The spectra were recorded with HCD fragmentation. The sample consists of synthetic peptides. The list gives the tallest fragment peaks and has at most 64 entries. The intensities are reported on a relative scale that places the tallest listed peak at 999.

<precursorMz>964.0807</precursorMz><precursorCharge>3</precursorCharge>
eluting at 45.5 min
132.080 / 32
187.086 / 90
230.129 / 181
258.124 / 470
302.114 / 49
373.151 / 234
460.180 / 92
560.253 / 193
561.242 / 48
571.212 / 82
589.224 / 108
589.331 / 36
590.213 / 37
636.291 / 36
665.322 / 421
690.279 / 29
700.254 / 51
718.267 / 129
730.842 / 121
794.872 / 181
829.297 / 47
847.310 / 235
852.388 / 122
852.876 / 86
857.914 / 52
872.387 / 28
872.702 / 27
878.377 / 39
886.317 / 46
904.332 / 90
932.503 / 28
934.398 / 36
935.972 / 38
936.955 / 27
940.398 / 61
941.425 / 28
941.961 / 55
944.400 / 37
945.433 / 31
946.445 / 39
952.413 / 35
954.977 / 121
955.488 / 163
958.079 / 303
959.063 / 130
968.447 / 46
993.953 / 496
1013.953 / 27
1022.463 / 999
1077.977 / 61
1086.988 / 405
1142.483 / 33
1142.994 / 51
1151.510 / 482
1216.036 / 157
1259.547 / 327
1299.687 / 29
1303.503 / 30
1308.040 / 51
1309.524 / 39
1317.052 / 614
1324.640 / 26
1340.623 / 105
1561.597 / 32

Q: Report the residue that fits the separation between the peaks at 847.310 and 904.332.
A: A difference of 57.022 is observed; it matches glycine (G), residue mass 57.021.

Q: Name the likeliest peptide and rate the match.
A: AWDSEEEGPWDQMPLPDRDFC[Carbamidomethyl]GPR
Confidence: confident

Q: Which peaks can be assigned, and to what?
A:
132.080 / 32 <unknown>
187.086 / 90 <unknown>
230.129 / 181 <a2>
258.124 / 470 <b2>
302.114 / 49 <internal-WD>
373.151 / 234 <b3>
460.180 / 92 <b4>
560.253 / 193 <y9++>
561.242 / 48 <unknown>
571.212 / 82 <b5-H2O>
589.224 / 108 <b5>
589.331 / 36 <unknown>
590.213 / 37 <unknown>
636.291 / 36 <y5>
665.322 / 421 <y11++>
690.279 / 29 <unknown>
700.254 / 51 <b6-H2O>
718.267 / 129 <b6>
730.842 / 121 <y12++>
794.872 / 181 <y13++>
829.297 / 47 <b7-H2O>
847.310 / 235 <b7>
852.388 / 122 <y14++>
852.876 / 86 <unknown>
857.914 / 52 <unknown>
872.387 / 28 <unknown>
872.702 / 27 <unknown>
878.377 / 39 <y22+++>
886.317 / 46 <b8-H2O>
904.332 / 90 <b8>
932.503 / 28 <unknown>
934.398 / 36 <unknown>
935.972 / 38 <unknown>
936.955 / 27 <unknown>
940.398 / 61 <y23+++>
941.425 / 28 <unknown>
941.961 / 55 <unknown>
944.400 / 37 <unknown>
945.433 / 31 <y15++>
946.445 / 39 <unknown>
952.413 / 35 <unknown>
954.977 / 121 <unknown>
955.488 / 163 <unknown>
958.079 / 303 <prec-H2O+++>
959.063 / 130 <unknown>
968.447 / 46 <unknown>
993.953 / 496 <y16++>
1013.953 / 27 <y17-NH3++>
1022.463 / 999 <y8>
1077.977 / 61 <y18-H2O++>
1086.988 / 405 <y18++>
1142.483 / 33 <y19-H2O++>
1142.994 / 51 <y19-NH3++>
1151.510 / 482 <y19++>
1216.036 / 157 <y20++>
1259.547 / 327 <y21++>
1299.687 / 29 <unknown>
1303.503 / 30 <unknown>
1308.040 / 51 <y22-H2O++>
1309.524 / 39 <unknown>
1317.052 / 614 <y22++>
1324.640 / 26 <unknown>
1340.623 / 105 <unknown>
1561.597 / 32 <b13>